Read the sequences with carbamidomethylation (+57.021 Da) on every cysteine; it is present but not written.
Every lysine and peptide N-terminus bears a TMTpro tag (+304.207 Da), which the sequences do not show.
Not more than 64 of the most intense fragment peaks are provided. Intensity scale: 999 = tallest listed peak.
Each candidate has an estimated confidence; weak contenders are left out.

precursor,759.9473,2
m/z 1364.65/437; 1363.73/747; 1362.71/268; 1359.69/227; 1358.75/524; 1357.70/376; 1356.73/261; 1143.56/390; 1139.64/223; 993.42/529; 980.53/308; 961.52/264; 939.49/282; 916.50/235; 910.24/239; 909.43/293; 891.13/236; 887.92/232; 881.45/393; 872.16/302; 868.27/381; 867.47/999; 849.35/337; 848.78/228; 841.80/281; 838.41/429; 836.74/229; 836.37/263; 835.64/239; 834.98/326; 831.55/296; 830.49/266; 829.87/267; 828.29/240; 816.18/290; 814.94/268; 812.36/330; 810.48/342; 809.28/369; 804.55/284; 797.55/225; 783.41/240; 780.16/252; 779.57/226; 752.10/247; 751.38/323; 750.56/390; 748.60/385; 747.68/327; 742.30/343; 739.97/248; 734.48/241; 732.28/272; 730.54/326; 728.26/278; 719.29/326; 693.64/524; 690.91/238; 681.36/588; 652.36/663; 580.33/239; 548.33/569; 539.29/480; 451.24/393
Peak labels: 451.24: y1, 539.29: b2, 580.33: y2, 652.36: b3, 681.36: y3, 838.41: b4, 867.47: y4, 868.27: y4 M+1, 939.49: b5, 980.53: y5, 1143.56: y6
Hits:
* AYIWTEK (prob. 0.99)
PTMs: only the fixed ones | Intensity explained: 24% | Backbone bonds with an ion: 6 of 6 | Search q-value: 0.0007 | Observed mass: 1517.880 Da | Residues whose order the peaks leave open: none

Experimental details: organism=Macaca mulatta. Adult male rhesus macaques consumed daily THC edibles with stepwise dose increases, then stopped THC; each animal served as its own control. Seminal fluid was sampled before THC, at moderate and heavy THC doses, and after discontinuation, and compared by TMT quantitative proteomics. Digestion protease: trypsin. Recorded on Orbitrap Fusion. Fragment m/z values are accurate only to about 0.5.